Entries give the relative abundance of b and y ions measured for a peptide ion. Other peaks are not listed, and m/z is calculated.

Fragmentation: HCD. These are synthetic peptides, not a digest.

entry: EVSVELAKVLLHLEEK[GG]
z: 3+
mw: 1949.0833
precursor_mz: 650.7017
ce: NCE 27
mz_array: [229.118,261.156,316.150,385.196,390.198,519.241,544.261,611.861,647.380,657.345,659.890,703.922,716.432,768.443,769.384,780.953,817.977,845.475,856.477,861.493,882.468,911.028,955.546,995.552,1068.630,1094.620,1181.714,1222.715]
intensity_array: [21,17,6,2,5,2,2,3,7,1,3,9,2,24,6,7,11,22,2,100,5,3,2,3,1,2,1,2]
annotation: ["b2","y1","b3","y5^2+","y2","y3","b5","y9^2+","y10^2+","b6","b12^2+","y11^2+","b13^2+","y12^2+","y5","b14^2+","y13^2+","b15^2+","b8","y14^2+","y6","y15^2+","b9","y7","b10","y8","b11","y9"]

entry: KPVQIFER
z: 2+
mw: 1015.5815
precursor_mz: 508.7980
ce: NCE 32
mz_array: [175.119,226.155,304.162,325.223,444.751,451.230,564.314,566.366,692.373,791.441,842.477,888.494]
intensity_array: [13,7,1,3,28,9,14,2,38,38,2,100]
annotation: ["y1","b2","y2","b3","y7^2+","y3","y4","b5","y5","y6","b7","y7"]

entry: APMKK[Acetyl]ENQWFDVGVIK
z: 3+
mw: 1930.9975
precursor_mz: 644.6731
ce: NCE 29
mz_array: [147.113,169.097,260.197,300.138,359.265,364.194,389.229,416.287,421.215,428.233,482.269,485.245,515.355,578.284,598.338,630.382,651.819,709.332,727.381,752.893,777.451,787.377,816.941,841.424,882.461,930.987,963.530,969.482,1091.588,1155.562,1205.631,1504.779]
intensity_array: [13,13,19,1,3,2,3,16,11,3,3,21,33,12,4,43,4,6,12,2,100,4,10,12,22,10,49,20,4,2,2,2]
annotation: ["y1","b2","y2","b3","y3","b6^2+","y7^2+","y4","b7^2+","b4","y8^2+","b8^2+","y5","b9^2+","b5","y6","b10^2+","b11^2+","b6","y12^2+","y7","b13^2+","y13^2+","b7","y14^2+","y15^2+","y8","b8","y9","b9","y10","y12"]

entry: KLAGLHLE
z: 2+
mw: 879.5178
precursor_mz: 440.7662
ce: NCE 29
mz_array: [148.060,242.186,261.145,310.698,313.223,367.240,370.245,398.203,483.329,511.287,568.309,620.388,639.346,733.472,752.430]
intensity_array: [35,13,38,66,4,25,3,35,16,4,16,61,100,4,67]
annotation: ["y1","b2","y2","b6^2+","b3","b7^2+","b4","y3","b5","y4","y5","b6","y6","b7","y7"]